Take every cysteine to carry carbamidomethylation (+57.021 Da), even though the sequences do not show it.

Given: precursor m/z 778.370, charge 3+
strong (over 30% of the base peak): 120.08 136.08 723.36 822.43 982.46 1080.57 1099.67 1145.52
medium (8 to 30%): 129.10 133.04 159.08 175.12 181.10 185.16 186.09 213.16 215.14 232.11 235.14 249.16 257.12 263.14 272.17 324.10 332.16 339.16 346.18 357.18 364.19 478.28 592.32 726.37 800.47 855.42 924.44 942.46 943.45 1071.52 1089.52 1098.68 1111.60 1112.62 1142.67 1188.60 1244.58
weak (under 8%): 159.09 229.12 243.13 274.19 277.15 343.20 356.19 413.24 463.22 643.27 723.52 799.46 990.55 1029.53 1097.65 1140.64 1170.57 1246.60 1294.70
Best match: IVAEGQQESFVYCVMNGFVR (0.99)
Modified residues: only the fixed ones; Elemental formula: C103H157N27O31S2; Calculated monoisotopic mass: 2332.0980 Da; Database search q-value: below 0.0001; Species: Rhizobium johnstonii; Precursor neutral mass: 2332.088 Da
Peaks accounted for:
175.12	y(1) +R
274.19	y(2) +V
478.28	y(4) +GF
592.32	y(5) +N
723.36	y(6) +M
822.43	y(7) +V
982.46	y(8) +C
1145.52	y(9) +Y
1244.58	y(10) +V
213.16	b(2) +IV
413.24	b(4) +AE
726.37	b(7) +GQQ
855.42	b(8) +E
942.46	b(9) +S
1089.52	b(10) +F
1188.60	b(11) +V
924.44	b(9)-H2O
1071.52	b(10)-H2O
1170.57	b(11)-H2O
185.16	a(2)
186.09	internal-GQ
235.14	internal-VY-CO
257.12	internal-QQ
263.14	internal-VY
324.10	internal-YC
357.18	internal-VAEG
463.22	internal-ESFV
120.08	imm F
133.04	imm C(cam)
136.08	imm Y

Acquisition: Enzyme: trypsin. For these measurements the instrument was Orbitrap Exploris 480 and fragmentation was done by HCD.